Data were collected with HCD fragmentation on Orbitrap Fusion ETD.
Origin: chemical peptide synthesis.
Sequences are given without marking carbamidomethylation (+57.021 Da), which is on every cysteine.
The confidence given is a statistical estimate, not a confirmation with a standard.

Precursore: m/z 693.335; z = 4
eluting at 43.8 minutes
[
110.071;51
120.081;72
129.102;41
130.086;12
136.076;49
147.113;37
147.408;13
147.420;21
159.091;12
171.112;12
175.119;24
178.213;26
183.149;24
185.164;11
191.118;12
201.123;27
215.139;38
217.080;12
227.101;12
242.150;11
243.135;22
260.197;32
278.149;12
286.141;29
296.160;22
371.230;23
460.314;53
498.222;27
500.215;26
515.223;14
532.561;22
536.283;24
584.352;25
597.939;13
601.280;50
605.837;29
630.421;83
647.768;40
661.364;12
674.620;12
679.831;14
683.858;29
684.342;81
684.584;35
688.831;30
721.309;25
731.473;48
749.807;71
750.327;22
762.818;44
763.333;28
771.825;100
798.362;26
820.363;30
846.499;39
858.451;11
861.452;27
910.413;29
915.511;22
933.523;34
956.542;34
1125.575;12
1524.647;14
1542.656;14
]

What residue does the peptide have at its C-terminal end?
The residue is lysine (K).

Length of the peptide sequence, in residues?
It contains 25 residues.

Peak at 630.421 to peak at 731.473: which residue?
A residue mass of 101.048, that of threonine (T), matches the observed gap of 101.052.

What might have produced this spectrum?
1. LGDIHFDDDEHFTPPTSDTGISLLK, high

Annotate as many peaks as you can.
110.071 (imm(H)), 120.081 (imm(F)), 129.102 (y1-H2O), 130.086 (y1-NH3), 147.113 (y1), 171.112 (b2), 201.123 (internal-IS), 217.080 (internal-DT), 260.197 (y2), 278.149 (internal-TPP-H2O), 286.141 (b3), 296.160 (internal-TPP), 371.230 (internal-GISL), 460.314 (y4), 498.222 (internal-PPTSD), 515.223 (internal-EHFT), 536.283 (b5), 605.837 (y12-H2O^2+), 630.421 (y6), 647.768 (b11^2+), 688.831 (p-H2O^4+), 721.309 (b12^2+), 731.473 (y7), 762.818 (b13-H2O^2+), 763.333 (b13-H2O^2+ isotope), 771.825 (b13^2+), 798.362 (b7), 820.363 (b14^2+), 846.499 (y8), 910.413 (b16-H2O^2+), 915.511 (y9-H2O), 933.523 (y9), 1524.647 (b13-H2O), 1542.656 (b13)